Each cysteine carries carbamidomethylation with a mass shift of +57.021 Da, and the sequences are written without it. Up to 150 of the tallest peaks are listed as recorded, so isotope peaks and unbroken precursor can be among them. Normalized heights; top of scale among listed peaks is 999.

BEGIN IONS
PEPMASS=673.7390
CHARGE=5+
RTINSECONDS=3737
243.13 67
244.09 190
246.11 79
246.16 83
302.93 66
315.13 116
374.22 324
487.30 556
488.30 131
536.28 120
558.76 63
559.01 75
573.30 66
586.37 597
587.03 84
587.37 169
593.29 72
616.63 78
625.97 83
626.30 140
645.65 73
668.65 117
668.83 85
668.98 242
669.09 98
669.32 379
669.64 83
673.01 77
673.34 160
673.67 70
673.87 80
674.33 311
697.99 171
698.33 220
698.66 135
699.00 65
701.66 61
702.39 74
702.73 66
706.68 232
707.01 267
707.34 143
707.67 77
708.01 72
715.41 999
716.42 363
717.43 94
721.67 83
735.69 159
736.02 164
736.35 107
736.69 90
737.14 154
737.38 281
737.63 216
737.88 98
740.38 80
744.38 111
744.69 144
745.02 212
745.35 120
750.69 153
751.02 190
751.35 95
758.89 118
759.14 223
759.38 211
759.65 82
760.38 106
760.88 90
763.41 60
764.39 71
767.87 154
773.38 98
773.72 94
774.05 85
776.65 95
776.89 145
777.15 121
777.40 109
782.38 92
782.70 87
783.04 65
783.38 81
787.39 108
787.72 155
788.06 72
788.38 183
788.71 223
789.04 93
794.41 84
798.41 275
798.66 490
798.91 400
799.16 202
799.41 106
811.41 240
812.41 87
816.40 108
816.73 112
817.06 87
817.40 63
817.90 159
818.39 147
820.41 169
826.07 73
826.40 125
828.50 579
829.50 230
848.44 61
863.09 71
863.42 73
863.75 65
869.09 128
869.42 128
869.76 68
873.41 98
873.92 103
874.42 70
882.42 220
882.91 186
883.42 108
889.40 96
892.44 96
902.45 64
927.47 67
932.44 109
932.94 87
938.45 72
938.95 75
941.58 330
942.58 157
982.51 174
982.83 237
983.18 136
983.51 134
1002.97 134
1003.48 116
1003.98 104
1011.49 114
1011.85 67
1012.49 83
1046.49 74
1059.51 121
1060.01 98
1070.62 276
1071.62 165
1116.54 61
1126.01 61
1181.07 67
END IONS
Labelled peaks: 715.41: y6 | 586.37: y5 | 828.50: y7 | 487.30: y4 | 716.42: y6 iso1 | 941.58: y8 | 374.22: y3 | 1070.62: y9 | 982.83: y24^3 iso1 | 829.50: y7 iso1 | 244.09: b3-18 | 982.51: y24^3 | 587.37: y5 iso1 | 1071.62: y9 iso1 | 942.58: y8 iso1 | 488.30: y4 iso1 | 315.13: b4-18 | 246.16: y2 | 246.11: internal SSA | 702.39: y17^3 | 702.73: y17^3 iso1
Best hit: SSSASPQEQDQDRRKDWGHVELLEVLQAR
Estimated probability: 90%
Modified residues: none
Formula: C141H226N46O50
Precursor error: +0.9 ppm
Explained intensity: 27%
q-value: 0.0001
Organism: Homo sapiens
Order not fixed by the main ion series: S1-S5, P6-D12, R13-V20, A28-R29

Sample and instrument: Sample organism: Homo sapiens. Conditions of this sample: strain: HEK293; material: cells; extract: FLAG immunoprecipitation. Proteolytic enzyme: trypsin. The measurements used Q Exactive HF as the mass spectrometer and HCD for fragmentation.